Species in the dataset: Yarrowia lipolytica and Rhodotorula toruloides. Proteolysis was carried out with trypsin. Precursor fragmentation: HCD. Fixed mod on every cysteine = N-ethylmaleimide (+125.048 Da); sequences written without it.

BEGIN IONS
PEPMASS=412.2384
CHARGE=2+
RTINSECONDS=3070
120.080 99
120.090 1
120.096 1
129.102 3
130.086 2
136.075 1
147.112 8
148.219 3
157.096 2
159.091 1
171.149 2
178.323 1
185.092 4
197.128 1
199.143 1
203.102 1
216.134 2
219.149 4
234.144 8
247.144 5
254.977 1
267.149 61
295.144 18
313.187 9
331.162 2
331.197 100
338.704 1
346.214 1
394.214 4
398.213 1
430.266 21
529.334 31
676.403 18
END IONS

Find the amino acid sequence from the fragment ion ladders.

Precursor m/z = 412.2384, charge = 2+, neutral mass = 822.462 Da.

The y series goes from the C-terminus, and its starting value is water plus a proton (19.018):
y1 147.112: +128.094 = K
y2 234.144: +87.032 = S
y3 331.197: +97.053 = P
y4 430.266: +99.069 = V
y5 529.334: +99.068 = V
y6 676.403: +147.069 = F
Remaining mass between the last y ion and MH+: 147.07 = F

b ions read from the N-terminal end; the starting point is a proton (1.007):
b2 295.144: +294.137 = a mass that would fit F + F
b3 394.214: +99.070 = V

Peptide matched to the spectrum: FFVVPSK, computed mass 822.464 Da.

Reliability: firm
Fragment ions: y1+ (147.112); y2+ (234.144); y3+ (331.197); y4+ (430.266); y5+ (529.334); y6+ (676.403); y6++ (338.704); b2+ (295.144); b3+ (394.214); y1-H2O+ (129.102); y1-NH3+ (130.086); y2-H2O+ (216.134); y3-H2O+ (313.187); a2+ (267.149); int(PS-CO) (157.096); int(VV-CO) (171.149); int(PS) (185.092); int(VP) (197.128); int(VV) (199.143); int(FV-CO) (219.149); int(FV) (247.144); int(FVV) (346.214); immonium F (120.080)